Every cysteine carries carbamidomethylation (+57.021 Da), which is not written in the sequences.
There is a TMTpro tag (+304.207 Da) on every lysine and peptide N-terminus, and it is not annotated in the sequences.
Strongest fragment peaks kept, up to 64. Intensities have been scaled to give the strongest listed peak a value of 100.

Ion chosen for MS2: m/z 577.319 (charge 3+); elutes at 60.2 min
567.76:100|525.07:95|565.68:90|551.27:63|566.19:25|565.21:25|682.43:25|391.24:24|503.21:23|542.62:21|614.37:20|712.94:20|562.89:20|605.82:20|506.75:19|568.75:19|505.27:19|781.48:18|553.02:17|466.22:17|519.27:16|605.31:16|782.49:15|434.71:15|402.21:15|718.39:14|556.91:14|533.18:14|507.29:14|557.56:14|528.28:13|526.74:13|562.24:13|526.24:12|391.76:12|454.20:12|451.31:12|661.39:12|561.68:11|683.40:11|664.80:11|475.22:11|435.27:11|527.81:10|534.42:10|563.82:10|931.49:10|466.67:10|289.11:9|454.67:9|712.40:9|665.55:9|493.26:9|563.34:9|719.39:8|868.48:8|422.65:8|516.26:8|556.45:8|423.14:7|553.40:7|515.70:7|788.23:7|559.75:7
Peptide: YTIVSGSGSATLNR (0.99)
PTMs: only the fixed ones
Chemical formula: C68[13C]7H125N19[15N]2O25
Monoisotopic mass: 1728.9331 Da
Matched intensity: 34%
Cleavages seen: 8 of 13
Source protein: Amino acid ABC transporter substrate-binding protein (KY5_4971, A0A291QE60)
Species: Streptomyces formicae
Neutral mass: 1728.935 Da
Order not fixed by the main ion series: Y1-I3, G6-S7, S9-A10, N13-R14
Assignments:
525.07,y11++
551.27,b2-H2O
682.43,b3
503.21,y4
614.37,b10++
506.75,b7++
781.48,b4
402.21,y3
718.39,y7
661.39,y6
683.40,b3 isotope
664.80,b11++
475.22,y10++
289.11,y2
719.39,y7 isotope
868.48,b5
422.65,y9-H2O++
556.45,y5-H2O
515.70,y11-H2O++
788.23,y8-NH3

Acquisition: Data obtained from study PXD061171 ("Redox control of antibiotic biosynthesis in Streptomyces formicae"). Material from Streptomyces formicae was analysed. Sample conditions: material: whole-cell biomass; medium: SFM agar; time: 5 days growth. Digestion of the proteins employed trypsin. The mass spectrometer used was Orbitrap Eclipse, with CID as the fragmentation method. Fragment m/z values are accurate only to about 0.5.